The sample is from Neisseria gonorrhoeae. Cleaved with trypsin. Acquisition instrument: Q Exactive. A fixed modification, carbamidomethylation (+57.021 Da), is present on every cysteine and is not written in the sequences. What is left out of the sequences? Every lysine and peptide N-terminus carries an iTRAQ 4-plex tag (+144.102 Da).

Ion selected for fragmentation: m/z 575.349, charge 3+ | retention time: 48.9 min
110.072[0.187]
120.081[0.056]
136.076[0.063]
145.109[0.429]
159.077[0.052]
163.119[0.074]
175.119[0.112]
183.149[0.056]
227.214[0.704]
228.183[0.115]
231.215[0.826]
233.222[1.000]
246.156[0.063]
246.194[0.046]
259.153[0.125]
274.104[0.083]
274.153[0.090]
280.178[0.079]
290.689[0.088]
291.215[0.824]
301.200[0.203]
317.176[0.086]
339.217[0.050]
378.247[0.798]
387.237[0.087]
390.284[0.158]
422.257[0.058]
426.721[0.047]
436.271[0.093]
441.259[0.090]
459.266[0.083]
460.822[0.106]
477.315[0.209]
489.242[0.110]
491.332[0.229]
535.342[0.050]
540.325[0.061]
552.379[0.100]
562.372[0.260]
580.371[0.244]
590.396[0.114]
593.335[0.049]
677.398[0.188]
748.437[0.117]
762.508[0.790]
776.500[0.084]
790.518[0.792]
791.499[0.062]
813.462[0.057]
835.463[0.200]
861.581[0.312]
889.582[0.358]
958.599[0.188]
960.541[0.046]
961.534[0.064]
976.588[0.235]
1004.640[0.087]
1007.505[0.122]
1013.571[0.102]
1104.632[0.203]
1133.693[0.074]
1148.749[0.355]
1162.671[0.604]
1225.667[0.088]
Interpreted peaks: y1 at 291.215; y2 at 378.247; y3 at 491.332; y4 at 562.372; y5 at 677.398; y6 at 748.437; y7 at 835.463; b2 at 580.371; b2++ at 290.689; b3++ at 339.217; b4 at 790.518; b5 at 889.582; b8 at 1162.671; b4-NH3++ at 387.237; b6-H2O at 958.599; a1 at 280.178; a2 at 552.379; a4 at 762.508; a5 at 861.581; internal SA at 159.077; internal SAD at 274.104; imm(Y) at 136.076; intact tag at 145.109
Best candidate: YKPLVSADAISK (99%)
PTMs: only the fixed ones; Elemental formula: C71[13C]9H134N17[15N]3O21; Explained intensity: 51%; Bonds covered: 10 of 11; Neutral mass: 1723.025 Da
Another precursor seems to contribute: NLSVISVK/2 at m/z 574.37, with y2 at 390.284; b3 at 459.266; y3 at 477.315; y4 at 590.396; y6 at 776.500